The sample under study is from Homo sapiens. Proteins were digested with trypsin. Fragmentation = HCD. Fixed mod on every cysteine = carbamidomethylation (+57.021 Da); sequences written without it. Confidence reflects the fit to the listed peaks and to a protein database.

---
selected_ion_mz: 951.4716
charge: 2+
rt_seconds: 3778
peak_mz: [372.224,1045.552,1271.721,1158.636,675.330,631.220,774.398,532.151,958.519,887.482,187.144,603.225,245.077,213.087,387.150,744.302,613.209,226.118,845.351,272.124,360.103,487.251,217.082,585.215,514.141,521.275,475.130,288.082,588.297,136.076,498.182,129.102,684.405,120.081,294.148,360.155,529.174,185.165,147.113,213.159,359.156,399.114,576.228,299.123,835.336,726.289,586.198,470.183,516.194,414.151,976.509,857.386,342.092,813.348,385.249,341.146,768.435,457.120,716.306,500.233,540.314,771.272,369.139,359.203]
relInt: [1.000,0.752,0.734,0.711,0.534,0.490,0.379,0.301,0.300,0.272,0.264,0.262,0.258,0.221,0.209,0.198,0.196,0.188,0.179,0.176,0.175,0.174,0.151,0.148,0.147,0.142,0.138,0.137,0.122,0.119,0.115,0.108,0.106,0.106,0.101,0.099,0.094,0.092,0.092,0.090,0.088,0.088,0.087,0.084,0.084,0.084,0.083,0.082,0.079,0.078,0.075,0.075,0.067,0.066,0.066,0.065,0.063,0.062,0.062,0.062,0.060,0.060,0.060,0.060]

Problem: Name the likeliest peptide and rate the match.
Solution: DEDDGVILSAIVSTDPQK [99%]

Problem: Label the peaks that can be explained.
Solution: {"y1-H2O": 129.102, "y1": 147.113, "int(VI-CO)": 185.165, "int(DP)": 213.087, "int(VI)": 213.159, "a2": 217.082, "int(PQ)": 226.118, "b2": 245.077, "int(DGV)": 272.124, "int(DDG)": 288.082, "int(DPQ)": 341.146, "b3-H2O": 342.092, "b3": 360.103, "y3": 372.224, "int(DDGV)": 387.150, "b4-H2O": 457.120, "b4": 475.130, "y4": 487.251, "b5-H2O": 514.141, "b5": 532.151, "y5": 588.297, "a6": 603.225, "b6-H2O": 613.209, "b6": 631.220, "y6": 675.330, "a7": 716.306, "b7-H2O": 726.289, "b7": 744.302, "y7": 774.398, "b8": 857.386, "y8": 887.482, "y9": 958.519, "y10": 1045.552, "y11": 1158.636, "y12": 1271.721}

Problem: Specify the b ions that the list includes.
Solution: b2, b3, b4, b5, b6, b7 and b8.